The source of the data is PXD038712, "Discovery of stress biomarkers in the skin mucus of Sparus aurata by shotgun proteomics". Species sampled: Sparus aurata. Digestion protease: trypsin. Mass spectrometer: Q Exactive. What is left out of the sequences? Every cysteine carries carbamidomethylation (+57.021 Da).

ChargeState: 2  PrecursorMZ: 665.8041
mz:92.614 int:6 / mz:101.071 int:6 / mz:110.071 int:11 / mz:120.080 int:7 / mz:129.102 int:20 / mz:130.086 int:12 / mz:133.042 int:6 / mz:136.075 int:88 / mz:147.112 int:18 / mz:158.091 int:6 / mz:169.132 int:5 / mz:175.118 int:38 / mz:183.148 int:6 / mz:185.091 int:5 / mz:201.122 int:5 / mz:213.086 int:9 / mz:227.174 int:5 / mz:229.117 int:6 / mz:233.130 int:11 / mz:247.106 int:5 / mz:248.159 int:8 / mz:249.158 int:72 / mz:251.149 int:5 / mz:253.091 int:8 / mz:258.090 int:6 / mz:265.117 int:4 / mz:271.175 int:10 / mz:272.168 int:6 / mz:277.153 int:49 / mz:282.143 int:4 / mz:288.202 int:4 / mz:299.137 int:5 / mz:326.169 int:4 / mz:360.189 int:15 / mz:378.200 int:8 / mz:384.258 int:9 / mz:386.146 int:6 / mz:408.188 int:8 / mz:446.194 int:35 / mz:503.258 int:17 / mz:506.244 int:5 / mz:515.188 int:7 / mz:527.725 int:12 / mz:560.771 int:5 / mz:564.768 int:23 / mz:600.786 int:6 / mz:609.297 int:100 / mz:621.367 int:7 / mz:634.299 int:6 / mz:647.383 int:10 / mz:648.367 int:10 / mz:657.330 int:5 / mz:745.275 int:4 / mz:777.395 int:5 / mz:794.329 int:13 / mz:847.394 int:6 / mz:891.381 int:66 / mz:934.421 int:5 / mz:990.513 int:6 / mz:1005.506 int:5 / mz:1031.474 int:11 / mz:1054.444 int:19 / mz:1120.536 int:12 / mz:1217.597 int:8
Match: LYYPCQETEK (confidence 0.99)
Modifications: only the fixed ones | Theoretical neutral mass: 1329.5911 Da | Precursor mass error: +1.9 ppm | Explained intensity: 49% | Bonds covered: 6 of 9 | From protein: Platelet-activating factor acetylhydrolase (PLA2G7, A0A671VME2) | Residues: 70-79 | Species: Sparus aurata
Identified fragments:
147.112	y1
506.244	y4
634.299	y5
794.329	y6
891.381	y7
446.194	y7^2
1054.444	y8
527.725	y8^2
277.153	b2
129.102	y1-H2O
130.086	y1-NH3
249.158	a2
258.090	int(PC)
386.146	int(PCQ)
515.188	int(PCQE)
745.275	int(PCQETE)
101.071	immonium Q
133.042	immonium C(cam)
136.075	immonium Y